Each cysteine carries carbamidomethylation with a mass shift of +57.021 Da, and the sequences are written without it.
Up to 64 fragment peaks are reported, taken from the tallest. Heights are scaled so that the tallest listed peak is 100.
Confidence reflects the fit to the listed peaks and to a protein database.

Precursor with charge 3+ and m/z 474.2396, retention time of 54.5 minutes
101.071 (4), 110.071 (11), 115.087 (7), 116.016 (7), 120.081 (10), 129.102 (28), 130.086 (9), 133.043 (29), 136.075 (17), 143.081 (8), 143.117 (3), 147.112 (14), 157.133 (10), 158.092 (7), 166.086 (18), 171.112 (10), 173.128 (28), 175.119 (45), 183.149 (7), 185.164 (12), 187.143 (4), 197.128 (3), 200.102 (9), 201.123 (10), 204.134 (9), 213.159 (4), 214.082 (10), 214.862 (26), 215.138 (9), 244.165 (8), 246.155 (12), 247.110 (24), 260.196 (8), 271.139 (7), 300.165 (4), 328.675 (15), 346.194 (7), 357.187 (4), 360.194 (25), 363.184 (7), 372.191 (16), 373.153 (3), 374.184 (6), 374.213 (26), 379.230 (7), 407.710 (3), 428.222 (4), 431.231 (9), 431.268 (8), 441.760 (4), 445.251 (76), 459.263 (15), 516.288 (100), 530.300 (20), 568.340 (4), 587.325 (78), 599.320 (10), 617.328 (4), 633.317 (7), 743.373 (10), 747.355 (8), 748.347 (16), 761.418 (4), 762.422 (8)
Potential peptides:
1. VM[Oxidation]IVASGCAAAQAR, toss-up, 50%
2. VM[Oxidation]LVASGCAAAQAR, toss-up, 50%
Fragment ions, taking the likeliest candidate:
* 101.071 = imm Q
* 115.087 = internal-AA-CO
* 133.043 = imm C(cam)
* 143.081 = internal-AA
* 143.117 = internal-VA-CO
* 158.092 = y_1-NH3
* 171.112 = internal-VA
* 175.119 = y_1
* 185.164 = internal-IV-CO
* 200.102 = internal-AQ
* 213.159 = internal-IV
* 246.155 = y_2
* 247.110 = b_2
* 271.139 = internal-AAQ
* 357.187 = y_3-NH3
* 360.194 = b_3
* 374.184 = y_7^2+
* 374.213 = y_3
* 428.222 = y_4-NH3
* 431.231 = internal-M[Oxidation]IVA
* 431.268 = a_4
* 445.251 = y_4
* 459.263 = b_4
* 516.288 = y_5
* 530.300 = b_5
* 587.325 = y_6
* 599.320 = b_6-H2O
* 617.328 = b_6
* 747.355 = y_7

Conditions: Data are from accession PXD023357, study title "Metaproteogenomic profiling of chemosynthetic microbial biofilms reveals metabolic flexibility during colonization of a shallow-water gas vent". Recorded for this sample: organism: microbial mat metagenome (Epsilon- and Gammaproteobacteria); material: filamentous microbial biofilm; setting: shallow-water marine gas vent, about 3 m depth; extract: total protein, Laemmli buffer and urea, in-gel trypsin digest; method: label-free nanoLC-MS/MS, C18, Q Exactive HF, data-dependent acquisition. Protease for the digest: trypsin.